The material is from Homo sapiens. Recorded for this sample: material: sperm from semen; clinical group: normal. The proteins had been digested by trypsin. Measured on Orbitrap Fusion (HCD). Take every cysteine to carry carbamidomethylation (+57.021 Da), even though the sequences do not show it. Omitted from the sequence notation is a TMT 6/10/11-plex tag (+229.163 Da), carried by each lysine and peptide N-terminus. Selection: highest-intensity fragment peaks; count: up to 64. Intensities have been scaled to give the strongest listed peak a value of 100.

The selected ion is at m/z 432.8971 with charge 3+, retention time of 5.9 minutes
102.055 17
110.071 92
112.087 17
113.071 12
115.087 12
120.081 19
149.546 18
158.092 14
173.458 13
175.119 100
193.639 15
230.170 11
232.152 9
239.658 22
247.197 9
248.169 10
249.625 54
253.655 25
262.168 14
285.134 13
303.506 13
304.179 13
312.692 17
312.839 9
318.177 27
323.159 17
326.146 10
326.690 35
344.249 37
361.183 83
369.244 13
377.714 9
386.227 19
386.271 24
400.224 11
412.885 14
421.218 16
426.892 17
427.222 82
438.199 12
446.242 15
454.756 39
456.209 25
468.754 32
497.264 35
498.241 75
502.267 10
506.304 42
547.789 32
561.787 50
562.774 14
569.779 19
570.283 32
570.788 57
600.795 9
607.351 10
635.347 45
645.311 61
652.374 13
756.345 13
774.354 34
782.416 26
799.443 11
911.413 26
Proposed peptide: RHEFHGER (near certain)
Modified residues: only the fixed ones
Elemental formula: C53[13C]4H86N19[15N]O15
Theoretical neutral mass: 1295.6686 Da
Precursor error: +0.7 ppm
Share of listed intensity explained: 69%
Backbone bonds with an ion: 7 of 7
Species: Homo sapiens
Measured neutral mass: 1295.669 Da
Annotation:
m/z 175.119: y1
m/z 110.071: imm(H)
m/z 361.183: y3
m/z 427.222: precursor-NH3 3+
m/z 498.241: y4
m/z 645.311: y5
m/z 249.625: y4 2+
m/z 561.787: b7 2+
m/z 635.347: b3-NH3
m/z 506.304: b2-NH3
m/z 326.690: b3 2+
m/z 497.264: b6 2+
m/z 774.354: y6
m/z 468.754: b5 2+
m/z 318.177: b3-NH3 2+
m/z 782.416: b4-NH3
m/z 911.413: y7
m/z 456.209: y7 2+
m/z 253.655: b2-NH3 2+
m/z 386.271: b1
m/z 120.081: imm(F)
m/z 323.159: y5 2+
m/z 112.087: imm(R-NH3)
m/z 102.055: imm(E)
m/z 426.892: precursor-H2O 3+
m/z 193.639: b1 2+
m/z 262.168: b2 2+
m/z 158.092: y1-NH3
m/z 756.345: y6-H2O
m/z 652.374: b3
m/z 285.134: internal-FH
m/z 230.170: cleaved tag
m/z 799.443: b4
m/z 400.224: b4 2+